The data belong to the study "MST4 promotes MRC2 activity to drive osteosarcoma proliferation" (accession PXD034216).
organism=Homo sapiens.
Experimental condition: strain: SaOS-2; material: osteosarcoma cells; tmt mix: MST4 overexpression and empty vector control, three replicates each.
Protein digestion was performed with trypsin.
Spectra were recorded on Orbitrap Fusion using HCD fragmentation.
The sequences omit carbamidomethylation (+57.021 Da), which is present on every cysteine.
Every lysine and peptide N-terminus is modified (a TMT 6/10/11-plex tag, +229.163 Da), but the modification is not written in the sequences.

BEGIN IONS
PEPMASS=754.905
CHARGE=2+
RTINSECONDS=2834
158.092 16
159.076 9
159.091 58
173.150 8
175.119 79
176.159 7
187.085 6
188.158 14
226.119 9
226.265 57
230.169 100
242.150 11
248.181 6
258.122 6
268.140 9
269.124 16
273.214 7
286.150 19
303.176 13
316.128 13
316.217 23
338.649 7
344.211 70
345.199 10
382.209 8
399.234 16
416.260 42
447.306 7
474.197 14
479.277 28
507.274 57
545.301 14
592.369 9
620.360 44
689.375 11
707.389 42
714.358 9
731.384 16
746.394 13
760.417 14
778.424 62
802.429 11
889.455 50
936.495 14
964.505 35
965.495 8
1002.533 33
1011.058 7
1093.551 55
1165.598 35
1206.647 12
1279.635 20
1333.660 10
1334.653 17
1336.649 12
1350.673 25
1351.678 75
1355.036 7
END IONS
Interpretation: NYISAWELQR (0.99)
Elemental formula: C66[13C]4H106N17[15N]O19
Theoretical neutral mass: 1507.7986 Da
Share of listed intensity explained: 74%
Bonds covered: 9 of 9
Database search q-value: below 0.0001
Organism: Homo sapiens
Neutral mass: 1507.795 Da
Identified fragments: 158.09 y1-NH3, 159.08 internal SA, 159.09 immonium W, 175.12 y1, 230.17 cleaved tag, 242.15 internal LQ, 258.12 internal AW, 286.15 y2-NH3, 303.18 y2, 316.13 internal WE, 316.22 a1, 344.21 b1, 399.23 y3-NH3, 416.26 y3, 474.20 internal SAWE, 479.28 a2, 507.27 b2, 545.30 y4, 592.37 a3, 620.36 b3, 689.38 b4-H2O, 707.39 b4, 714.36 y5-NH3, 731.38 y5, 746.39 precursor-NH3^2, 760.42 b5-H2O, 778.42 b5, 802.43 y6, 889.46 y7, 964.51 b6, 1002.53 y8, 1093.55 b7, 1165.60 y9, 1206.65 b8